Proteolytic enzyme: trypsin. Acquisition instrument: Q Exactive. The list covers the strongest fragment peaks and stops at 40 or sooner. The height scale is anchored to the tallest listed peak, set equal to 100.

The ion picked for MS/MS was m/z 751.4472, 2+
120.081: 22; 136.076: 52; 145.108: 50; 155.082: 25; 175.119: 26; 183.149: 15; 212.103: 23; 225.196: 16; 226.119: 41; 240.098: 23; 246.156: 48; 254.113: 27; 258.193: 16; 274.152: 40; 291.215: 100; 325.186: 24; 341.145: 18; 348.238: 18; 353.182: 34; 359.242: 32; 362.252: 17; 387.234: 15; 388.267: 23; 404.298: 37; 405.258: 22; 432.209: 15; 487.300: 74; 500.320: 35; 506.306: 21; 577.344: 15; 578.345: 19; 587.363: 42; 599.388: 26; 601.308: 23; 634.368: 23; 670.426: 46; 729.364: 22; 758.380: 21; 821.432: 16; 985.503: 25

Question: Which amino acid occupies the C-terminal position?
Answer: It is lysine (K).

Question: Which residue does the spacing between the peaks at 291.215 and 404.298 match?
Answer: gap=113.083; residue=leucine or isoleucine (L/I); residue mass=113.084

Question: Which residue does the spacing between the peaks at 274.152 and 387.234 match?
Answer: Taking the difference yields 113.082, in agreement with leucine or isoleucine (L/I), residue mass 113.084.

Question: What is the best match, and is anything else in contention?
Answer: (+144.10)-EIQQDLNILK(+144.10) - 0.99

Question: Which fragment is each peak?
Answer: 291.215 = y1, 487.300 = a3, 145.108 = intact tag, 246.156 = a1, 274.152 = b1, 404.298 = y2, 359.242 = a2, 985.503 = b7, 758.380 = b5, 387.234 = b2

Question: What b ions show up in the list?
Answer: b1, b2, b5 and b7.

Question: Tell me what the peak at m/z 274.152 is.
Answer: It is b1 at m/z 274.152: the first residue (E), charge 1+.

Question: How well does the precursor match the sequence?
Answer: The theoretical value, m/z 751.4450, yields a relative error of +2.9 ppm.

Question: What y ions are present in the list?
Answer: y1 and y2.